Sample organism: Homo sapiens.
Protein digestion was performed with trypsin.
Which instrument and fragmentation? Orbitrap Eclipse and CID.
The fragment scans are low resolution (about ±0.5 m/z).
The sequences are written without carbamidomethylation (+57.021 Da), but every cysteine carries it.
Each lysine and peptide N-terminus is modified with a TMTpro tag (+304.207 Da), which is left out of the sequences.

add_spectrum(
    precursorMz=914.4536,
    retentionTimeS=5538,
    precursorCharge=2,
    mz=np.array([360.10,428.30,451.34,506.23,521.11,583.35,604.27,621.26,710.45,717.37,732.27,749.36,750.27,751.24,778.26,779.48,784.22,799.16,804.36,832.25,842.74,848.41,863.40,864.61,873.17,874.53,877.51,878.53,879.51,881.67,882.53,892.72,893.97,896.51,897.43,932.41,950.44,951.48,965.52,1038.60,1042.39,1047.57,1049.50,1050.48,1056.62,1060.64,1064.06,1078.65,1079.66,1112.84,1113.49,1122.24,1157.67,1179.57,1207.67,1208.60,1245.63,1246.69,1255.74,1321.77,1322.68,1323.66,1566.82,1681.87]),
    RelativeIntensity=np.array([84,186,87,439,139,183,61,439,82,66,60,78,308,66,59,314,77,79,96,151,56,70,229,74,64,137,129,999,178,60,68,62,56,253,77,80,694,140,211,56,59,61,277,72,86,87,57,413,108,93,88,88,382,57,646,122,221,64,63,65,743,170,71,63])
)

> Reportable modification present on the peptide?
No, none.

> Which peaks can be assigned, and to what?
y4: 506.23
y5 +D: 621.26
y6 +E: 750.27
y7 +I: 863.40
y8 +S: 950.44
y9 +V: 1049.50
y11 +PV: 1245.63
b2 +DY: 583.35
b4 +PV: 779.48
b5 +V: 878.53
b6 +S: 965.52
b7 +I: 1078.65
b8 +E: 1207.67
b9 +D: 1322.68
b11 +PF: 1566.82
b12 +D: 1681.87
y5-NH3: 604.27
y6-H2O: 732.27
y8-H2O: 932.41
b7-H2O: 1060.64
y6+i: 751.24
b5+i: 879.51
y8+i: 951.48
y9+i: 1050.48
b7+i: 1079.66
b8+i: 1208.60
y11+i: 1246.69
b9+i: 1323.66

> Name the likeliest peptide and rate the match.
DYPVVSIEDPFDQ
Confidence in the match: 0.99